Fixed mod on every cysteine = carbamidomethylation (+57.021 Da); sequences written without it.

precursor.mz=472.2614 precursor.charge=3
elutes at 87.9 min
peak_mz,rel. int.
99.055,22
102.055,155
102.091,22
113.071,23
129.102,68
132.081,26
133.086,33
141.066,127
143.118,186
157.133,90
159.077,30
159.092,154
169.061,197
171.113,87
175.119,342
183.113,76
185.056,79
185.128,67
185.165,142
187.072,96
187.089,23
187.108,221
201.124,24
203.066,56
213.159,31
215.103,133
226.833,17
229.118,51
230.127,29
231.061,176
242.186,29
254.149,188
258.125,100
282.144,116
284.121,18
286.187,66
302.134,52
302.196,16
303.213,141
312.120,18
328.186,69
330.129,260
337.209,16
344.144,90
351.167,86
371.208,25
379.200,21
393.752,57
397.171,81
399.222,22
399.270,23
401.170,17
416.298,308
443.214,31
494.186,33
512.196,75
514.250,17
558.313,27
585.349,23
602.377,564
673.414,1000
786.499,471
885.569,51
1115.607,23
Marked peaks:
| m/z | ion |
|---|---|
| 175.119 | y1 |
| 303.213 | y2 |
| 416.298 | y3 |
| 602.377 | y4 |
| 673.414 | y5 |
| 337.209 | y5^2 |
| 786.499 | y6 |
| 393.752 | y6^2 |
| 885.569 | y7 |
| 558.313 | y9^2 |
| 187.072 | b2 |
| 286.187 | y2-NH3 |
| 399.270 | y3-NH3 |
| 585.349 | y4-NH3 |
| 169.061 | b2-H2O |
| 282.144 | b3-H2O |
| 397.171 | b4-H2O |
| 512.196 | b5-H2O |
| 102.055 | a1 |
| 159.077 | a2 |
| 143.118 | int. GL-CO |
| 157.133 | int. IA-CO |
| 171.113 | int. GL |
| 185.128 | int. IA |
| 185.165 | int. VI-CO |
| 187.108 | int. DV-CO |
| 201.124 | int. LD-CO |
| 203.066 | int. DD-CO |
| 213.159 | int. VI |
| 215.103 | int. DV |
| 229.118 | int. LD |
| 230.127 | int. AW-CO |
| 231.061 | int. DD |
| 242.186 | int. IK |
| 258.125 | int. AW |
| 328.186 | int. DVI |
| 330.129 | int. DDV |
| 344.144 | int. LDD |
| 371.208 | int. IAW |
| 399.222 | int. DVIA |
| 401.170 | int. GLDD |
| 443.214 | int. LDDV |
| 159.092 | immonium W |
Top hit: EGLDDVIAWIKR
Match confidence: 99%
PTMs: none | Formula: C64H103N17O19 | Calculated mass: 1413.7616 Da | Taxon: Helicobacter pylori | Precursor neutral mass: 1413.762 Da | Residues whose order the peaks leave open: E1-G2

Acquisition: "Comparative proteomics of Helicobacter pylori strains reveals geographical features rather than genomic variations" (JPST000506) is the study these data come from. Recorded for this sample: organism: Helicobacter pylori. The peptides result from digestion with trypsin.